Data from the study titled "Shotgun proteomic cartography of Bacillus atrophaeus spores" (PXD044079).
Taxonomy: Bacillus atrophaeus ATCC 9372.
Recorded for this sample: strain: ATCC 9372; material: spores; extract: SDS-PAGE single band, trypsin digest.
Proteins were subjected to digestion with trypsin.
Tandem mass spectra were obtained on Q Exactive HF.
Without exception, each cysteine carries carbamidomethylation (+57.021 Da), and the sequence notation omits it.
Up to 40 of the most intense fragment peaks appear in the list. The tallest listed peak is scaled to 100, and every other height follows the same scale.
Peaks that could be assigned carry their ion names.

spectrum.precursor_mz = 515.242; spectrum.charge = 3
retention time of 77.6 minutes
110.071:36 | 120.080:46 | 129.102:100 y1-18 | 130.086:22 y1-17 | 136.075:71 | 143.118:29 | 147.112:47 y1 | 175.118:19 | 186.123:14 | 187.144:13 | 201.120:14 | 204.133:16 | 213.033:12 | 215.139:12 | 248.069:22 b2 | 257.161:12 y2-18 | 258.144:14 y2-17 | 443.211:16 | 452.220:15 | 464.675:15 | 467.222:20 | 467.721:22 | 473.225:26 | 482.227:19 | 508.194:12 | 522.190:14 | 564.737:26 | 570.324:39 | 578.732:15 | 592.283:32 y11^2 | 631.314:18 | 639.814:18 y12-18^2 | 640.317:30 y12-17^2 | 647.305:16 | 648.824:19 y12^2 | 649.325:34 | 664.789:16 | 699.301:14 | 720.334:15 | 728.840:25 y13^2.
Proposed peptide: SCLNGESGISLIQK, carrying a calcium ion in place of two protons (+37.947 Da) at an undetermined site, 40%
Observed mass: 1542.704 Da